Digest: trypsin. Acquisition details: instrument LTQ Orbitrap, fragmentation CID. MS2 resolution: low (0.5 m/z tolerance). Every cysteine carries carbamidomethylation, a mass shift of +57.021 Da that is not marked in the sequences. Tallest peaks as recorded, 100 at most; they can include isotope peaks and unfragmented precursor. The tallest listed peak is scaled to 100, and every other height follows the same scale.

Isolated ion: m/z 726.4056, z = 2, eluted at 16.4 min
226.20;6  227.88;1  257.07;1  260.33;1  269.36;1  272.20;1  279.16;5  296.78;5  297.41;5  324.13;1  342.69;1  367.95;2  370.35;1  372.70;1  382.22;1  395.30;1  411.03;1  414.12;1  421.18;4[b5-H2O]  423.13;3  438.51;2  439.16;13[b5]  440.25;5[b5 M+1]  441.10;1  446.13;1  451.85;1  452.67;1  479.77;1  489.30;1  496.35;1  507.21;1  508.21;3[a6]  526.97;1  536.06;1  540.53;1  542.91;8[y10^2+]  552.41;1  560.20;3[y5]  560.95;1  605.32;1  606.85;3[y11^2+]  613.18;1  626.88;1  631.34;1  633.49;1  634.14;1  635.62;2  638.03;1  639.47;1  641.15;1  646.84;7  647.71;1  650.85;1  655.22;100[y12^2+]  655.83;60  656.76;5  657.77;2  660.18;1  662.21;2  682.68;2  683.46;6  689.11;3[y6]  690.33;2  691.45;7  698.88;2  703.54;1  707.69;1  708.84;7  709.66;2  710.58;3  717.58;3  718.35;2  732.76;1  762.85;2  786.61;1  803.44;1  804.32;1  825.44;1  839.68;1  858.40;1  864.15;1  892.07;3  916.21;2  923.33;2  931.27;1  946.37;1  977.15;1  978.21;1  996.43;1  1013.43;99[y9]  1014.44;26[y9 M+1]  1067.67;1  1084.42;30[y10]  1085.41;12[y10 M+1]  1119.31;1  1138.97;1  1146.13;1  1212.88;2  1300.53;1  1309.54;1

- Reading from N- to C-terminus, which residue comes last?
  Arginine (R).

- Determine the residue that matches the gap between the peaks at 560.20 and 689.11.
  Between the peaks lies a gap of 128.91, matching glutamate (E), for which the residue mass is 129.04.

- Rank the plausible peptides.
  AAPKAPINENISAR [99%]

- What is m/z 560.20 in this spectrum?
  The peak at m/z 560.20 is assigned to y5, which represents the last 5 residues (NISAR), charge 1+.